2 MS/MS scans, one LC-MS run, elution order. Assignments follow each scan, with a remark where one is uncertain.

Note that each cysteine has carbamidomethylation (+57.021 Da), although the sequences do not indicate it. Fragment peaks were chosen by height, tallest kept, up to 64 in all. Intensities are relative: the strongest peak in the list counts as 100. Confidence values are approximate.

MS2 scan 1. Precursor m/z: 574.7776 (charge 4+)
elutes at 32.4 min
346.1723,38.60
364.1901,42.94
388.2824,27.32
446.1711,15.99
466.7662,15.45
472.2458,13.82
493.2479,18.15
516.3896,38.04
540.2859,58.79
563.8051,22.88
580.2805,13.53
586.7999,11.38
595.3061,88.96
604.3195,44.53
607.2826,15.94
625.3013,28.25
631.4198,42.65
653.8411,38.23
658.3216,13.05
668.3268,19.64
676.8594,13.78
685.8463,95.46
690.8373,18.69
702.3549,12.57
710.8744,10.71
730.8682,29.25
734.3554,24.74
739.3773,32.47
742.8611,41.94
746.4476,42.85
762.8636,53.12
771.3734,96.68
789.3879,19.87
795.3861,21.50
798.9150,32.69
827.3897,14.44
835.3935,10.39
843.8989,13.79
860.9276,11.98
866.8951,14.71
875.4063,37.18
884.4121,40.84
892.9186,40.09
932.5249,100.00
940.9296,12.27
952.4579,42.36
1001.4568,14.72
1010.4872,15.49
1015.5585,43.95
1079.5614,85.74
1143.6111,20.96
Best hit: IYSFNEGNYQM[Oxidation]WDDKLKK as its M+1 isotope
Posterior probability: 0.99
Elemental formula: C104H151N25O32S | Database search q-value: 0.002 | Precursor neutral mass: 2295.081 Da (M+1 peak)
Fragment matches:
346.1723	b3-H2O
364.1901	b3
466.7662	y7++
472.2458	int(DDKL)
493.2479	b4-H2O
516.3896	y4
540.2859	y8++
595.3061	y9-H2O++
604.3195	y9++
607.2826	b5-H2O
625.3013	b5
631.4198	y5
685.8463	y10++
734.3554	y11-NH3++
739.3773	y12-CH4SO++
742.8611	y11++
746.4476	y6
762.8636	y12-NH3++
771.3734	y12++
827.3897	y13-NH3++
860.9276	y14-CH4SO++
884.4121	y14-NH3++
892.9186	y14++
932.5249	y7
1001.4568	y16-NH3++
1015.5585	y8-CH4SO
1079.5614	y8

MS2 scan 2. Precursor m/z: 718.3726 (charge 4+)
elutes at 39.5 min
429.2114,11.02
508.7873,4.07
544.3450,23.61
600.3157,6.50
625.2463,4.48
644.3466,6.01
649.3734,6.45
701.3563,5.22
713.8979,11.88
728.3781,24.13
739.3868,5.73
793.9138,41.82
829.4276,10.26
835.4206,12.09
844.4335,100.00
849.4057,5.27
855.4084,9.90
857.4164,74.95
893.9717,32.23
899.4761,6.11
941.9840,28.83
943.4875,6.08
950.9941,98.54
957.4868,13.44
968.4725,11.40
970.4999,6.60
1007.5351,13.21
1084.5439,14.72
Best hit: GRDTLGQEINVTCEVQQLLGN[Deamidated]NRVR
Posterior probability: 0.50
Runners-up: GRDTLGQEINVTCEVQQLLGNN[Deamidated]RVR - 0.35
The site of the modification is ambiguous.
Precursor neutral mass: 2869.461 Da
Fragment matches for the leading candidate:
429.2114	b8++
600.3157	b6
649.3734	y11++
713.8979	y12++
728.3781	b7
793.9138	y13++
829.4276	a8
844.4335	y14++
857.4164	b8
893.9717	y15++
941.9840	y16-H2O++
950.9941	y16++
970.4999	b9
1007.5351	y17++
1084.5439	b10

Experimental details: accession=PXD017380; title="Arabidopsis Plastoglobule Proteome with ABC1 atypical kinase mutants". The sample originates from Arabidopsis thaliana. Experimental condition: strain: Col-0; time: 2.5 weeks growth; medium: soil, 16 hour photoperiod. Proteins were subjected to digestion with trypsin. Acquisition was done on Q Exactive.